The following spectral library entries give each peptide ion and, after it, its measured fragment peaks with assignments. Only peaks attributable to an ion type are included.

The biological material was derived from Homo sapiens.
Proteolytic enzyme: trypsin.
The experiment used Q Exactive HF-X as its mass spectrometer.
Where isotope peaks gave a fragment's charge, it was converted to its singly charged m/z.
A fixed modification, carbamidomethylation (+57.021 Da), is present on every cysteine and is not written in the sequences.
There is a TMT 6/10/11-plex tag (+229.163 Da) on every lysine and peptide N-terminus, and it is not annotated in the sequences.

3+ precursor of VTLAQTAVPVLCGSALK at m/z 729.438
- 101.071,956 "immonium Q"
- 169.133,4585 "internal VP-CO"
- 197.128,5257 "internal VP"
- 230.170,6025 "cleaved tag"
- 310.212,1571 "internal PVL"
- 329.238,1119 "b1+"
- 376.275,8566 "y1+"
- 430.286,1388 "b2+"
- 489.360,4390 "y2+"
- 543.370,4633 "b3+"
- 560.397,2353 "y3+"
- 614.407,7132 "b4+"
- 647.429,1869 "y4+"
- 704.451,4455 "y5+"
- 742.466,4241 "b5+"
- 825.503,10000 "b6-H2O+"
- 843.514,4365 "b6+"
- 864.480,4297 "y6+"
- 896.540,4856 "b7-H2O+"
- 914.551,5816 "b7+"
- 977.565,2551 "y7+"
- 1013.619,4489 "b8+"
- 1173.686,5028 "y9+"
Confidence: high, 99%

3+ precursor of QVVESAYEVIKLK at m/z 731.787
- 136.076,1077 "immonium Y"
- 230.170,10000 "cleaved tag"
- 358.228,883 "b1+"
- 376.276,5714 "y1+"
- 457.297,465 "b2+"
- 489.360,566 "y2+"
- 685.408,364 "b4+"
- 843.477,408 "b6+"
- 846.618,549 "y3+"
- 2193.348,4075 "precursor+"
Confidence: high, 99%